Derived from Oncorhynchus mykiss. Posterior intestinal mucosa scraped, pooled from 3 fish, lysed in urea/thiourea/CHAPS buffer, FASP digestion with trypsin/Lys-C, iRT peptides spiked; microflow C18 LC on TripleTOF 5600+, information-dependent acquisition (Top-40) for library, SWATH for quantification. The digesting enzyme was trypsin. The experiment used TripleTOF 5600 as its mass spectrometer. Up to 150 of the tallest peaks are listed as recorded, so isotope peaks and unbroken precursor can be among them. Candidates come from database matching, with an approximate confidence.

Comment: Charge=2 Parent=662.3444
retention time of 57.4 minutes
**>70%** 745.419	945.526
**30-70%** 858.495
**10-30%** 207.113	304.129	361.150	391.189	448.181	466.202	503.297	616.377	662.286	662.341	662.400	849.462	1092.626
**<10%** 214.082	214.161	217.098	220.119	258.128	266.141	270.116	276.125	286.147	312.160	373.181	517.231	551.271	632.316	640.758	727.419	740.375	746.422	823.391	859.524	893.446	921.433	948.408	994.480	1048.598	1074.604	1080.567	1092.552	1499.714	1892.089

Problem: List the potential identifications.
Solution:
#1 GSSFSLEITVQR 99%

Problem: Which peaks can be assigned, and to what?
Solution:
m/z 503.297: y4
m/z 616.377: y5
m/z 745.419: y6
m/z 858.495: y7
m/z 945.526: y8
m/z 1092.626: y9
m/z 466.202: b5
m/z 286.147: y2-NH3
m/z 727.419: y6-H2O
m/z 1074.604: y9-H2O
m/z 214.082: b3-H2O
m/z 361.150: b4-H2O
m/z 448.181: b5-H2O
m/z 746.422: y6 13C

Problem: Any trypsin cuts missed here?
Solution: There are none.